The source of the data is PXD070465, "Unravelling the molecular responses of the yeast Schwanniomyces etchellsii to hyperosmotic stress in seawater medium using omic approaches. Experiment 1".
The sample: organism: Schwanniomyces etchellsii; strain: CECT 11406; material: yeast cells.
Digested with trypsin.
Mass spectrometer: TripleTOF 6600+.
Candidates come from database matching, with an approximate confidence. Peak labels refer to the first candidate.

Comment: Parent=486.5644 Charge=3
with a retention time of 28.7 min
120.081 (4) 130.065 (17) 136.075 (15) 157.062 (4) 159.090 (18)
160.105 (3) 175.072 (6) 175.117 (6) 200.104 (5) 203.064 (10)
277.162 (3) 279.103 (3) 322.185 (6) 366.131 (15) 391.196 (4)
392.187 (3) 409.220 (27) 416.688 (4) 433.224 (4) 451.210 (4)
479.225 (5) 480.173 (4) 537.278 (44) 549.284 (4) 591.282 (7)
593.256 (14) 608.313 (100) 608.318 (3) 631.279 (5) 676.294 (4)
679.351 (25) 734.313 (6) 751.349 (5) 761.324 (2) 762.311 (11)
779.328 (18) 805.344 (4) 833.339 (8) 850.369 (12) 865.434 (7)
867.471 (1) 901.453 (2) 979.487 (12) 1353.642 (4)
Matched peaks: 120.081 [immonium F], 136.075 [immonium Y], 159.090 [immonium W], 175.072 [a2], 175.117 [y1], 200.104 [internal AQ], 203.064 [b2], 322.185 [y2], 366.131 [b3], 391.196 [internal YLN], 392.187 [y3-NH3], 409.220 [y3], 433.224 [y7 2+], 537.278 [y4], 591.282 [y5-NH3], 593.256 [b5], 608.313 [y5], 679.351 [y6], 761.324 [b6-H2O], 762.311 [b6-NH3], 779.328 [b6], 833.339 [b7-NH3], 850.369 [b7], 865.434 [y7], 979.487 [y8], 1353.642 [y11-NH3]
Potential peptides:
* SDYLNWAAQSFR, probability 0.99
Modifications: none
Precursor mass error: -1.5 ppm
Neutral mass: 1456.671 Da
Order not fixed by the main ion series: S1-D2